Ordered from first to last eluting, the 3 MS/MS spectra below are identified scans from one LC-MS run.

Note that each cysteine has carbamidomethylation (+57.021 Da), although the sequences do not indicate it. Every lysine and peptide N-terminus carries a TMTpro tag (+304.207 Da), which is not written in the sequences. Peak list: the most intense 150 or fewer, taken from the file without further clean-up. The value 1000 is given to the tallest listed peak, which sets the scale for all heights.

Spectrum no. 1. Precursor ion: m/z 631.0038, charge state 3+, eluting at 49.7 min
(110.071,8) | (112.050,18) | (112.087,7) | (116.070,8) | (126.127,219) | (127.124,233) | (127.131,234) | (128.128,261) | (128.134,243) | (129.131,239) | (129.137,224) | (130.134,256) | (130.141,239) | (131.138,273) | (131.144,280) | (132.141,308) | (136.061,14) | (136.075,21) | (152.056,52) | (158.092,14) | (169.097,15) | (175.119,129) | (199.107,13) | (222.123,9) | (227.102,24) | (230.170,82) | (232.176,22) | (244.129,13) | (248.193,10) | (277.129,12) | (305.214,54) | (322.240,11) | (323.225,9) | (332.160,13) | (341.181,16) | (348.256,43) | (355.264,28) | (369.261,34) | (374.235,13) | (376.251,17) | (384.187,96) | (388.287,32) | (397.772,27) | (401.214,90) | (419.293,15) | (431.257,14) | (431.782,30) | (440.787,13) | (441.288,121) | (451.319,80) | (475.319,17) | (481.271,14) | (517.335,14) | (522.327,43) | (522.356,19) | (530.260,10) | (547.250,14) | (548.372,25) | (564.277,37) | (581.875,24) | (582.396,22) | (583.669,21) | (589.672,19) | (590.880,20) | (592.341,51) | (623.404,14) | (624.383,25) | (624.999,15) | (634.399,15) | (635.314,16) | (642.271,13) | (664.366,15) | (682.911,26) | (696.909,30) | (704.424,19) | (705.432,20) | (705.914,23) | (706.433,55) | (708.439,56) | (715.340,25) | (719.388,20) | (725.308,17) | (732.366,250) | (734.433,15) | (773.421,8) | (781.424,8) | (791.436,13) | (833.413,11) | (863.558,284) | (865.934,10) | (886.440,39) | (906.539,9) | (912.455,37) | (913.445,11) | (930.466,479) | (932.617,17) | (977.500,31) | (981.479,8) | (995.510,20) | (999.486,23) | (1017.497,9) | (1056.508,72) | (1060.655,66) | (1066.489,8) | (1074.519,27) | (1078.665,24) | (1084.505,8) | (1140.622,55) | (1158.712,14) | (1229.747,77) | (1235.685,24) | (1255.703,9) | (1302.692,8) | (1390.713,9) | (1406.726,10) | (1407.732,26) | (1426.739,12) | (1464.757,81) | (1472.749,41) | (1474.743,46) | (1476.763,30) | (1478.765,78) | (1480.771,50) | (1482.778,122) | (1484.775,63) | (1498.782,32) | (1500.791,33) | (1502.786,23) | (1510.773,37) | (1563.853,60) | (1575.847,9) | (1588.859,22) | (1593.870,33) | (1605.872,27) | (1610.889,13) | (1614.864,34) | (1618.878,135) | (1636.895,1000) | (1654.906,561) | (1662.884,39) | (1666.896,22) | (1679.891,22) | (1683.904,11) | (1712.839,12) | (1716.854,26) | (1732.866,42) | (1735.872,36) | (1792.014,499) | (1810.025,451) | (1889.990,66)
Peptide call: KGS[Phospho]PTPAYPER (0.98)
Annotated peaks:
112.087,imm. R-NH3
126.127,tag reporter
127.124,tag reporter
127.131,tag reporter
128.128,tag reporter
128.134,tag reporter
129.131,tag reporter
129.137,tag reporter
130.134,tag reporter
130.141,tag reporter
131.138,tag reporter
131.144,tag reporter
132.141,tag reporter
136.075,imm. Y
158.092,y1-NH3
175.119,y1
305.214,intact tag
332.160,int(PAY)
369.261,b1 2+
384.187,y3-NH3
397.772,b2 2+
401.214,y3
481.271,b3 2+
530.260,int(PTPAY)
547.250,y4-NH3
564.277,y4
624.999,p-H2O 3+
635.314,y5
664.366,b7 2+
696.909,b8-H3PO4 2+
715.340,y6-NH3
732.366,y6
833.413,y7
863.558,b3-H3PO4
912.455,y8-H2O
913.445,y8-NH3
930.466,y8
999.486,y9-H3PO4
1056.508,y10-H3PO4
1158.712,b6-H3PO4
1229.747,b7-H3PO4

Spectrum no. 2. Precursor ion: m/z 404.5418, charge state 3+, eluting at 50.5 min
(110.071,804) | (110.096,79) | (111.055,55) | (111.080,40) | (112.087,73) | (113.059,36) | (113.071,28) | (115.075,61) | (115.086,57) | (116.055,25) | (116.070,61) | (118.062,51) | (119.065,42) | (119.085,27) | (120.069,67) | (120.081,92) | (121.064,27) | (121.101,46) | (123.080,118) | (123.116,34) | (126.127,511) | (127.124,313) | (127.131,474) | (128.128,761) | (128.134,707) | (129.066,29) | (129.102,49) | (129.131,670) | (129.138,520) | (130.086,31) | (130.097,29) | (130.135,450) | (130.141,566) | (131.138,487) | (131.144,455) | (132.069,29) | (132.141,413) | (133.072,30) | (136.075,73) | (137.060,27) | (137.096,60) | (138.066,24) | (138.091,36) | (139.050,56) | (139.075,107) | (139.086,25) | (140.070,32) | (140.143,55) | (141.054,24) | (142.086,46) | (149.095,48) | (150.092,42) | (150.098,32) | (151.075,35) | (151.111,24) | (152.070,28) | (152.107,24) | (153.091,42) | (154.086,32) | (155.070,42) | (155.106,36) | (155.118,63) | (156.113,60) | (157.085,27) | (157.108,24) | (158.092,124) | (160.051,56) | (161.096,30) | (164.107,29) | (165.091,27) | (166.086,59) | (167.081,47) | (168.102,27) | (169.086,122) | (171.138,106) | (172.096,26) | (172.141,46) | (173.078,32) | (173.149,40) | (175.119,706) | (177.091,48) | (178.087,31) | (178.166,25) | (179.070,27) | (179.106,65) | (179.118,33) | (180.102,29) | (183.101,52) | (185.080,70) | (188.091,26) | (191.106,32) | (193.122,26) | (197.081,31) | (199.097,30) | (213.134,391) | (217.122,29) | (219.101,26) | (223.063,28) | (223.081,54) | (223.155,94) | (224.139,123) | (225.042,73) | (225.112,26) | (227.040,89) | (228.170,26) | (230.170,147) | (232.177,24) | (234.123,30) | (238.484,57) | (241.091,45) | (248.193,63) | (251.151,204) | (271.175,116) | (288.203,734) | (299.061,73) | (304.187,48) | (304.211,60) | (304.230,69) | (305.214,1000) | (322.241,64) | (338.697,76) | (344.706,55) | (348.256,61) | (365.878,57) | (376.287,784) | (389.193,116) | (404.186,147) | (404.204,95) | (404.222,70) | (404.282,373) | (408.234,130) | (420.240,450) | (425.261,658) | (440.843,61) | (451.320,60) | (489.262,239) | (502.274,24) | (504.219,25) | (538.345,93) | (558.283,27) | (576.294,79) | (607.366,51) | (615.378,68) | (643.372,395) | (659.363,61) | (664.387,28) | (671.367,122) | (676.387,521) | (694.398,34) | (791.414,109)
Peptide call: DSS[Phospho]LHLR (0.90); else DS[Phospho]SLHLR (0.05)
Annotated peaks (first sequence):
110.071,imm. H
112.087,imm. R-NH3
126.127,tag reporter
127.124,tag reporter
127.131,tag reporter
128.128,tag reporter
128.134,tag reporter
129.131,tag reporter
129.138,tag reporter
130.135,tag reporter
130.141,tag reporter
131.138,tag reporter
131.144,tag reporter
132.141,tag reporter
157.108,y1-H2O
158.092,y1-NH3
175.119,y1
213.134,y3 2+
271.175,y2-NH3
288.203,y2
304.187,y5-H3PO4 2+
305.214,intact tag
408.234,y3-NH3
420.240,b1
425.261,y3
489.262,b2-H2O
538.345,y4
576.294,b3-H3PO4
607.366,y5-H3PO4
694.398,y6-H3PO4

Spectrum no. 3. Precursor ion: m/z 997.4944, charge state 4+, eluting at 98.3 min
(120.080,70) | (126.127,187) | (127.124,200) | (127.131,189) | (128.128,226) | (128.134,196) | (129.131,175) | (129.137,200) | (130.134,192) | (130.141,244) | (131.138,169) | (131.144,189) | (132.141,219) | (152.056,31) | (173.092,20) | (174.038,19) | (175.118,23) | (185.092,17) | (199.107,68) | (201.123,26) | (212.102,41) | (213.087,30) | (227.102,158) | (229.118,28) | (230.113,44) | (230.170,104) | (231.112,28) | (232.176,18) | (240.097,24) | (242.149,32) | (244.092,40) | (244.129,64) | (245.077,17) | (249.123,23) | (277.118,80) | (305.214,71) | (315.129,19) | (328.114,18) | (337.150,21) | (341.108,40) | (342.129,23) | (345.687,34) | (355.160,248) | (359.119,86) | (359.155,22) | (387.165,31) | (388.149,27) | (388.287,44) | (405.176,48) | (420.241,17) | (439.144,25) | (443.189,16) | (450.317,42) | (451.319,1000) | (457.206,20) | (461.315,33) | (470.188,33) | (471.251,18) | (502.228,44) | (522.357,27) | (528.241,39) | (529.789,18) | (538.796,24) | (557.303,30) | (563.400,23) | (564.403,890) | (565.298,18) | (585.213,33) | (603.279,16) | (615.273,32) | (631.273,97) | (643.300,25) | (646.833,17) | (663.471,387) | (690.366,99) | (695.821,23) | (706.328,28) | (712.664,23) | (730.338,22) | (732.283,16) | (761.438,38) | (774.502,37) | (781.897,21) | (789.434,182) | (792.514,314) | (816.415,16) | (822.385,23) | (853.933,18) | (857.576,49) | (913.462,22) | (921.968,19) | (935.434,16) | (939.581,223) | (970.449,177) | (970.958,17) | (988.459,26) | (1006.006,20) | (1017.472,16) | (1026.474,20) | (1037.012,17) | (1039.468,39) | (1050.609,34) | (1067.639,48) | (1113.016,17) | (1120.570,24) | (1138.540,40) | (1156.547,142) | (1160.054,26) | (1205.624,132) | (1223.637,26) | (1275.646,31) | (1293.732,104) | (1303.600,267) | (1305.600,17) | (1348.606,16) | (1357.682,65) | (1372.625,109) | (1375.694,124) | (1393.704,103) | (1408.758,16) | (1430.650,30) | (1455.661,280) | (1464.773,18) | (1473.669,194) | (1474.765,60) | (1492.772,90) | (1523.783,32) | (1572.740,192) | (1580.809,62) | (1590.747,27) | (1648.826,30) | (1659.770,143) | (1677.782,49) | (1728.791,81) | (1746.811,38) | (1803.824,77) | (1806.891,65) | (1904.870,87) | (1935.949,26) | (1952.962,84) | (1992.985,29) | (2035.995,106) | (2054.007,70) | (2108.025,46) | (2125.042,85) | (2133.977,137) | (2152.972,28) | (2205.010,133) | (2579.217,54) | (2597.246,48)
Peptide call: RCS[Phospho]VTSVESTVSSGTQTAIQDDPEQFEVIK (0.99)
Annotated peaks:
120.080,imm. F
126.127,tag reporter
127.124,tag reporter
127.131,tag reporter
128.128,tag reporter
128.134,tag reporter
129.131,tag reporter
129.137,tag reporter
130.134,tag reporter
130.141,tag reporter
131.138,tag reporter
131.144,tag reporter
132.141,tag reporter
173.092,int(TA)
185.092,int(DP-CO)
199.107,int(PE-CO)
201.123,int(VT)
212.102,int(TQ-H2O)
213.087,int(DP)
227.102,int(PE)
229.118,int(VE)
230.113,int(TQ)
242.149,int(IQ)
244.092,int(QD)
249.123,int(FE-CO)
277.118,int(FE)
305.214,intact tag
328.114,int(DDP)
337.150,int(PEQ-H2O)
342.129,int(DPE)
345.687,b3-H3PO4 2+
355.160,int(PEQ)
359.119,int(QDD)
387.165,int(EQF-H2O)
405.176,int(EQF)
451.319,y1
461.315,b1
470.188,int(DPEQ)
502.228,int(PEQF)
538.796,b7-H3PO4 2+
564.403,y2
631.273,int(PEQFE)
643.300,b8-H2O 2+
646.833,b9-H3PO4 2+
663.471,y3
690.366,b3-H3PO4
695.821,b9 2+
730.338,int(PEQFEV)
774.502,y4-H2O
789.434,b4-H3PO4
792.514,y4
939.581,y5
970.449,b5-H2O
988.459,b5
1050.609,y6-NH3
1067.639,y6
1156.547,b7-H2O
1160.054,b19-NH3 2+
1205.624,b8-H3PO4
1293.732,y8
1303.600,b8
1372.625,b9-H2O
1393.704,b10-H3PO4
1408.758,y9
1473.669,b10-H2O
1492.772,b11-H3PO4
1523.783,y10
1572.740,b11-H2O
1590.747,b11
1659.770,b12-H2O
1677.782,b12
1746.811,b13-H2O
1803.824,b14-H2O
1904.870,b15-H2O
1952.962,b16-H3PO4
2054.007,b17-H3PO4
2125.042,b18-H3PO4
2133.977,b17-H2O
2205.010,b18-H2O

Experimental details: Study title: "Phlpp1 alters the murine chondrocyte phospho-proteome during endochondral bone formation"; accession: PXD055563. The analysed material came from Mus musculus. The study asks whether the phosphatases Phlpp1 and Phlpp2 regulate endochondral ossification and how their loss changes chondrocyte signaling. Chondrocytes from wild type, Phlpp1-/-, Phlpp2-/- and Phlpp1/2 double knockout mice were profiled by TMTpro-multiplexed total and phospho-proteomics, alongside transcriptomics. The sample: material: chondrocytes; extract: phosphopeptide enriched (Fe-NTA); fraction: 01. Digestion enzyme: trypsin. Measurements were performed with Orbitrap Fusion Lumos as the instrument.